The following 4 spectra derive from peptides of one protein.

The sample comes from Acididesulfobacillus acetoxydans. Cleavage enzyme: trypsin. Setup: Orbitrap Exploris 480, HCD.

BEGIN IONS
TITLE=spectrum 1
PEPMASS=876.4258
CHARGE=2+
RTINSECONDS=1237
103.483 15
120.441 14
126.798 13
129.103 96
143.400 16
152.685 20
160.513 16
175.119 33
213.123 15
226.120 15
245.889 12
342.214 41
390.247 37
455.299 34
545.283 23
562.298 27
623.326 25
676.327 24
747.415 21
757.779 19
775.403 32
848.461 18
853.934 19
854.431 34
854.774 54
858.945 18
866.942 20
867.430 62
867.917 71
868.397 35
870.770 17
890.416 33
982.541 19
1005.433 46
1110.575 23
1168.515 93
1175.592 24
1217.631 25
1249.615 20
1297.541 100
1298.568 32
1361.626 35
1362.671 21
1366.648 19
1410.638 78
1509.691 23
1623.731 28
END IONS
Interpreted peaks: 175.119 (y1), 226.120 (b2-NH3), 342.214 (b3), 455.299 (b4), 545.283 (y4), 676.327 (y5), 747.415 (b6), 775.403 (y6), 867.430 (precursor-H2O++), 867.917 (precursor-NH3++), 890.416 (y7), 1005.433 (y8), 1168.515 (y9), 1297.541 (y10), 1410.638 (y11), 1509.691 (y12), 1623.731 (y13)
Suggested sequence: KNVLEYDDVMNQQR
How sure: 0.99
Alternative assignments: -

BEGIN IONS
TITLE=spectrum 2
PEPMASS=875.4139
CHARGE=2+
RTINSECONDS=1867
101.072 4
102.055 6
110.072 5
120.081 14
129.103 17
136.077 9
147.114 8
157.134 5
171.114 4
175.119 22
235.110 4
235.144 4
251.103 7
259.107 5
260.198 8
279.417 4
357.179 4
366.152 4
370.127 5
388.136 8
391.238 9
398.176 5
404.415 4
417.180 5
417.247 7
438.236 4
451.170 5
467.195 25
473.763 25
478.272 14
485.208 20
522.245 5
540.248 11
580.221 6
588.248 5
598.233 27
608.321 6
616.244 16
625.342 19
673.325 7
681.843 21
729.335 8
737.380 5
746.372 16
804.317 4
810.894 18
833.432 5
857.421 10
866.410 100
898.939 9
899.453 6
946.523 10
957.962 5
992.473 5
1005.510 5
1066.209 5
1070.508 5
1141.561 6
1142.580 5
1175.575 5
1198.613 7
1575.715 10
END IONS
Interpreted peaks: 102.055 (a1), 120.081 (immonium F), 175.119 (y1), 370.127 (b3-H2O), 388.136 (b3), 417.180 (FGPD internal), 417.247 (y3), 473.763 (y7++), 608.321 (y10++), 673.325 (y11-NH3++), 681.843 (y11++), 737.380 (y12-H2O++), 746.372 (y12++), 804.317 (b7), 810.894 (y13++), 833.432 (y6), 866.410 (precursor-H2O++), 946.523 (y7), 1141.561 (y9-NH3), 1198.613 (y10-NH3), 1575.715 (b13)
Suggested sequence: EEEFGPDLMREIER
How sure: 0.99
Alternative assignments: -

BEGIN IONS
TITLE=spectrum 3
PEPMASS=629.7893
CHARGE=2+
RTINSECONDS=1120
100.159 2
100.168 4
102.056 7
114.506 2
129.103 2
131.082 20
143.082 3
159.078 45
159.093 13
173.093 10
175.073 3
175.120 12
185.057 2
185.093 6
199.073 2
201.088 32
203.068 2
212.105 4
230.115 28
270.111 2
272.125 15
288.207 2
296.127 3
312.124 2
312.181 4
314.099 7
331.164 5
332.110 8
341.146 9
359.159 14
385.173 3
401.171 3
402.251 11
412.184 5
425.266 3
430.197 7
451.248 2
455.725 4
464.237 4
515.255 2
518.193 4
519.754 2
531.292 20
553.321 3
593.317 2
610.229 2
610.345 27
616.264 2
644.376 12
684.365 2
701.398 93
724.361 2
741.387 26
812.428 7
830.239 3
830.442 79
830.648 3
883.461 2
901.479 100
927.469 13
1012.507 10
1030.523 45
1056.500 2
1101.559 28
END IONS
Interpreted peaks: 102.056 (immonium E), 159.093 (immonium W), 175.073 (a2), 175.120 (y1), 185.057 (b2-H2O), 203.068 (b2), 312.181 (y2), 314.099 (b3-H2O), 332.110 (b3), 425.266 (y3), 455.725 (y7-NH3++), 464.237 (y7++), 518.193 (b4), 519.754 (y8-H2O++), 553.321 (y4), 593.317 (y5-NH3), 610.345 (y5), 724.361 (y6-NH3), 741.387 (y6), 927.469 (y7), 1056.500 (y8)
Suggested sequence: DSEWMGQIHR
How sure: 0.99
Alternative assignments: -
Another precursor seems to contribute: SAAEAEGLENLR (2+), giving 159.078 (b2), 230.115 (b3), 288.207 (y2), 359.159 (b4), 402.251 (y3), 430.197 (b5), 531.292 (y4), 616.264 (b7), 644.376 (y5), 701.398 (y6), 830.442 (y7), 901.479 (y8), 1030.523 (y9), 1101.559 (y10)

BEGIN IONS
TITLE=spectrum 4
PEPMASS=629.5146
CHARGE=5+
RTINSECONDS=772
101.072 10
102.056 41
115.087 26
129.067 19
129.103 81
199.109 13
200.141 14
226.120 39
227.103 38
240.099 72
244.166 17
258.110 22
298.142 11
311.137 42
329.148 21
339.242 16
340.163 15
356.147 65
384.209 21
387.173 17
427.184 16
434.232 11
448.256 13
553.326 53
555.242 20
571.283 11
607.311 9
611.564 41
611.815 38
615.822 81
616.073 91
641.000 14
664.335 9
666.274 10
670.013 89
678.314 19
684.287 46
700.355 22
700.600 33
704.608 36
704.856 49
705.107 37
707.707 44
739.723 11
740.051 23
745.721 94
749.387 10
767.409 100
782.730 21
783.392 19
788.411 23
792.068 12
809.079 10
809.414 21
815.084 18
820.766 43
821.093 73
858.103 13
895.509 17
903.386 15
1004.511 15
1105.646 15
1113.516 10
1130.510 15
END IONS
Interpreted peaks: 101.072 (immonium Q), 102.056 (a1), 129.103 (y1-H2O), 199.109 (PE-CO internal), 226.120 (PQ internal), 227.103 (PE internal), 240.099 (b2-H2O), 258.110 (b2), 298.142 (APE internal), 311.137 (b3-H2O), 329.148 (b3), 339.242 (PLK internal), 340.163 (PQN internal), 356.147 (PEE internal), 384.209 (y7++), 427.184 (APEE internal), 434.232 (y4), 448.256 (y8++), 553.326 (y10++), 555.242 (b5), 571.283 (y5), 607.311 (y16+++), 641.000 (y17+++), 666.274 (b6-H2O), 670.013 (y18+++), 684.287 (b6), 707.707 (y19+++), 745.721 (y20+++), 767.409 (y7), 788.411 (y21+++), 820.766 (y22+++), 895.509 (y8), 1004.511 (y18++), 1105.646 (y10)
Suggested sequence: EQAPEEPQNLSTNRDEAEPLKPVHTGEK
How sure: 0.99
Alternative assignments: -

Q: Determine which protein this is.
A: Protein translocase subunit SecA (secA, A0ABM9R9V2).

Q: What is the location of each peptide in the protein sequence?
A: DSEWMGQIHR (139-148), KNVLEYDDVMNQQR (596-609), EEEFGPDLMREIER (702-715), EQAPEEPQNLSTNRDEAEPLKPVHTGEK (786-813).

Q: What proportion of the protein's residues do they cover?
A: 66 of the 836 residues, or 8%.